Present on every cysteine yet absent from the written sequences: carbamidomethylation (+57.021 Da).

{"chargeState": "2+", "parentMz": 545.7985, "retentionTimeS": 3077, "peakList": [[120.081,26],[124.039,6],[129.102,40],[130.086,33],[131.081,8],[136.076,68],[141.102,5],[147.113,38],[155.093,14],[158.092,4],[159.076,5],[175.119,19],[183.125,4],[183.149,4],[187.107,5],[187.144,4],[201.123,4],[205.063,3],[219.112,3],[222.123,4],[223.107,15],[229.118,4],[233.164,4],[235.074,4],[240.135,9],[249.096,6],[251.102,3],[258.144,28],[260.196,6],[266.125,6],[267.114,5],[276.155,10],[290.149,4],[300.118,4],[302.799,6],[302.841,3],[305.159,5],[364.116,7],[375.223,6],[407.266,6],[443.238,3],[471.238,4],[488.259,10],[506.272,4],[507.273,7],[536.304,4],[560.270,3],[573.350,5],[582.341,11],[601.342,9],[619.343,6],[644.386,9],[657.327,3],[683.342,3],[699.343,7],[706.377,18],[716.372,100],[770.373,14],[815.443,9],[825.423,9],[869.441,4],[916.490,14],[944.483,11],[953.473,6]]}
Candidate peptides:
#1 [Delta:H(2)C(2)]-RGFTLDVEK (fair)
Precursor neutral mass: 1089.582 Da
Fragment ions: 120.081 [Imm-F]; 129.102 [y1-H2O]; 130.086 [y1-NH3]; 147.113 [y1]; 183.125 [b1]; 201.123 [internal LD-CO]; 229.118 [internal LD]; 258.144 [y2-H2O]; 276.155 [y2]; 375.223 [y3]; 471.238 [b4-NH3]; 488.259 [b4]; 573.350 [a5]; 601.342 [b5]; 699.343 [b6-NH3]; 716.372 [b6]; 815.443 [b7]; 916.490 [a8]; 944.483 [b8]

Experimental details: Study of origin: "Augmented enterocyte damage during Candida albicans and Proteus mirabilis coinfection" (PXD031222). Species in the dataset: Candida albicans and Proteus mirabilis HI4320. Sample details: strain: HI4320; medium: KBM cell culture medium; treatment: none (unconditioned medium); time: 5 h. The proteins had been digested by trypsin. Instrument for these spectra: Q Exactive HF.